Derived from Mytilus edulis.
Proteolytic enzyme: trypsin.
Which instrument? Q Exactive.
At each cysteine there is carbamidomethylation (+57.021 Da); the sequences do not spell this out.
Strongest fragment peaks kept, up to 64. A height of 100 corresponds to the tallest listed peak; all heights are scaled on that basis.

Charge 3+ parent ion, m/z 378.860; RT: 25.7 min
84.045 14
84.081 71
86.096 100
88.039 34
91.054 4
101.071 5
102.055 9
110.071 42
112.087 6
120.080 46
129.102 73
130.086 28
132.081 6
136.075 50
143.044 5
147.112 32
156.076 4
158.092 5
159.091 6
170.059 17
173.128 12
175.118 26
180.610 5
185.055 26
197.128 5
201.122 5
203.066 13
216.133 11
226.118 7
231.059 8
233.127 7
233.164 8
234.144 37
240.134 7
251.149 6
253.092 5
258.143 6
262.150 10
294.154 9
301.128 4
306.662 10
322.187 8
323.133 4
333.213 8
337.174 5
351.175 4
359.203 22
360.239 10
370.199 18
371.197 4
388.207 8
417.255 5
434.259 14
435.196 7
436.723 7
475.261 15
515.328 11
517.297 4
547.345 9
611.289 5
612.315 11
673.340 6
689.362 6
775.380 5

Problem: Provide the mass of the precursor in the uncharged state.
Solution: Neutral mass: 1133.558 Da; formula: (m/z − 1.00728) × 3.

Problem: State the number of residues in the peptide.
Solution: A total of 10 residues.

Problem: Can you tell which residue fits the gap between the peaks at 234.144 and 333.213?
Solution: The difference is 99.069, which corresponds to valine (V), residue mass 99.068.

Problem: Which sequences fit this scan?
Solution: DDDNKLTVSK
Estimated confidence: almost certain
Next best: -

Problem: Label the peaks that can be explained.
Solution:
84.081	imm K-NH3
86.096	imm L/I
88.039	a1
129.102	y1-H2O
130.086	y1-NH3
147.112	y1
203.066	a2
216.133	y2-H2O
231.059	b2
234.144	y2
333.213	y3
434.259	y4
547.345	y5

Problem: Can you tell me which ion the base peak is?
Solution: Assignment for m/z 86.096: imm L/I, i.e. the immonium ion of leucine or isoleucine.